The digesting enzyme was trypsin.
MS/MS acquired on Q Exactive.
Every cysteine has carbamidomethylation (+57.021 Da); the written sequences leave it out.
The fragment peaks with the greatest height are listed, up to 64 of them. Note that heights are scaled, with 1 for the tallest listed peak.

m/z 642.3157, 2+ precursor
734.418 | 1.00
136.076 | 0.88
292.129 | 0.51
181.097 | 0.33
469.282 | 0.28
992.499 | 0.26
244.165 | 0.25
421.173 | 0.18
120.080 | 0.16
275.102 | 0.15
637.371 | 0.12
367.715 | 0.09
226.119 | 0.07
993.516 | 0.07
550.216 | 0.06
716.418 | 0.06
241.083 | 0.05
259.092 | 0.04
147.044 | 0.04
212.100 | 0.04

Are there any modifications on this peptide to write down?
No reportable modification.

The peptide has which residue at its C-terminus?
Residue: lysine (K).

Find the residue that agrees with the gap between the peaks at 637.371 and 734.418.
The gap amounts to 97.047; the matching residue is proline (P) at residue mass 97.053.

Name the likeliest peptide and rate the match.
#1 YQEEPPAPQPK	0.99

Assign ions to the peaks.
136.08 -> imm Y, 226.12 -> int. PQ, 241.08 -> int. EE-H2O, 244.17 -> y2, 259.09 -> int. EE, 275.10 -> b2-NH3, 292.13 -> b2, 367.72 -> y7++, 421.17 -> b3, 469.28 -> y4, 550.22 -> b4, 637.37 -> y6, 734.42 -> y7, 992.50 -> y9

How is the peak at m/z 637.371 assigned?
At m/z 637.371: y6, corresponding to the last 6 residues (PAPQPK), charge 1+.